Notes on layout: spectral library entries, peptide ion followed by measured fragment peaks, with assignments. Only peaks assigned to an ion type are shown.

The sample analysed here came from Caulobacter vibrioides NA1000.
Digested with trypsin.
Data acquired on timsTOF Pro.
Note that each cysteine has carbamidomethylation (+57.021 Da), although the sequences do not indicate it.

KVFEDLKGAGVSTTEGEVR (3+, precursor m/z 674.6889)
BEGIN PEAKS
2022.052 (100) p
1893.962 (8) y18
1794.886 (15) y17
1647.818 (2) y16
1403.750 (4) y14
1290.672 (3) y13
1162.574 (3) y12
1144.635 (4) b11
1116.641 (5) a11
1034.523 (2) y10
988.546 (3) b9
977.494 (2) y9
878.424 (7) y8
791.386 (4) y7
732.397 (3) b6
690.342 (7) y6
619.302 (3) b5
616.335 (1) b12(2+)
589.292 (3) y5
505.230 (2) internal-FEDL
504.284 (2) b4
460.250 (6) y4
403.225 (1) y3
392.145 (3) internal-FED
END PEAKS
Certainty: high, 99%

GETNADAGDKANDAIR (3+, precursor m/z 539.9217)
BEGIN PEAKS
1542.717 (4) y15-H2O
1431.683 (100) y14
1413.664 (32) y14-H2O
1330.640 (62) y13
1313.609 (18) y13-NH3
1216.595 (79) y12
1145.554 (72) y11
1127.539 (14) y11-H2O
1030.530 (67) y10
959.490 (47) y9
941.480 (3) y9-H2O
902.472 (16) y8
787.440 (31) y7
659.348 (48) y6
588.309 (31) y5
573.281 (36) y11(2+)
571.278 (3) y5-NH3
570.221 (4) b6-H2O
507.258 (2) y10-NH3(2+)
474.269 (14) y4
473.198 (4) b5
455.185 (3) b5-H2O
445.204 (2) a5
443.223 (2) y8-NH3(2+)
385.132 (7) b4-NH3
372.189 (3) internal-AGDK
359.239 (27) y3
359.117 (7) internal-DAGD
301.116 (3) internal-NAD
288.201 (2) y2
288.119 (2) b3
287.133 (2) internal-TNA
270.107 (6) b3-H2O
244.128 (2) internal-DK
END PEAKS
Certainty: high, 99%

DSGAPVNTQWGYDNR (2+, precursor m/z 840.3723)
BEGIN PEAKS
1349.627 (100) y11
1153.497 (5) y9
1057.486 (2) b10 13C
1056.482 (2) b10
1039.474 (3) y8
1038.475 (2) b10-H2O
938.415 (3) y7
810.352 (16) y6
742.342 (1) b8
739.353 (3) y13(2+)
726.363 (3) internal-PVNTQW
724.326 (4) b8-H2O
702.309 (1) y12-NH3(2+)
701.835 (1) y12-H2O(2+)
667.302 (6) y11-NH3(2+) 13C
666.806 (6) y11-NH3(2+)
666.315 (3) y11-H2O(2+)
641.292 (2) b7
624.274 (5) y5
567.257 (3) y4
540.275 (1) internal-PVNTQ
530.241 (1) internal-NTQW
527.245 (5) b6
509.232 (3) b6-H2O
499.249 (2) a6
428.170 (2) b5
404.190 (7) y3
400.187 (1) a5
331.130 (6) b4
289.158 (8) y2
260.088 (2) b3
242.072 (3) b3-H2O
END PEAKS
Certainty: high, 99%